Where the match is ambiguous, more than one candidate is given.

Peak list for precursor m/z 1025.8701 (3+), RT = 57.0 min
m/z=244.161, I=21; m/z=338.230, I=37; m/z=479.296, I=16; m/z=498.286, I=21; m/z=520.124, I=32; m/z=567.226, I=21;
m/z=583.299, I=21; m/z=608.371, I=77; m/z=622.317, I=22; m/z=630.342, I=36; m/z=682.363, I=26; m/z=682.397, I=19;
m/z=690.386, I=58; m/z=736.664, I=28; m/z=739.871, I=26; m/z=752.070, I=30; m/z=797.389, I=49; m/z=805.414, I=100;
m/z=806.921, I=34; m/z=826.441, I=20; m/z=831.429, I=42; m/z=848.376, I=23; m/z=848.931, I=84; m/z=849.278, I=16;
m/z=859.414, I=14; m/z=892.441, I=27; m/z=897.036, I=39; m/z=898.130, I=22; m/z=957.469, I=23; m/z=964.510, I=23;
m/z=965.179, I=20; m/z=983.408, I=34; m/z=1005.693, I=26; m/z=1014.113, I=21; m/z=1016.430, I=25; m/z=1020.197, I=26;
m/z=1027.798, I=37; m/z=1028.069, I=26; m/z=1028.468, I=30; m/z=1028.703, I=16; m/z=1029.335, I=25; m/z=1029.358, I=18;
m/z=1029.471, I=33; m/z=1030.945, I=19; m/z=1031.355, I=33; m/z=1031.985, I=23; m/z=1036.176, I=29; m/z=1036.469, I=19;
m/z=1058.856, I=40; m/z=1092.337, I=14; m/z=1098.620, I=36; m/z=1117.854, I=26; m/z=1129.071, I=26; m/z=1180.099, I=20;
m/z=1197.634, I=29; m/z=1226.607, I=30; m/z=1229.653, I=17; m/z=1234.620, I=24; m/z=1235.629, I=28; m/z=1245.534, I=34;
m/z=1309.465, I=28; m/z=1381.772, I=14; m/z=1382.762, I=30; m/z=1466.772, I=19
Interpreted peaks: 244.16 (y2 +PK), 608.37 (y6), 690.39 (y13++), 1466.77 (y14 +S), 1197.63 (y22++), 964.51 (y27+++), 583.30 (b6), 682.36 (b7 +V), 797.39 (b8 +D), 805.41 (b15++), 848.93 (b16++ +S), 1234.62 (b23++), 739.87 (b14-H2O++), 1020.20 (p-NH3+++), 498.29 (PSTLV internal)
Candidate sequences:
1. PSPSTLVDKDQSLQLSPGQYNVLPAPVPK (prob. 0.70)

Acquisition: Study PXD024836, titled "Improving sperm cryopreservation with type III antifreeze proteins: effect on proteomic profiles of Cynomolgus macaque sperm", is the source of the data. Recorded for this sample: organism: Macaca fascicularis; material: sperm. Proteins were proteolysed with trypsin. Data acquired on timsTOF Pro.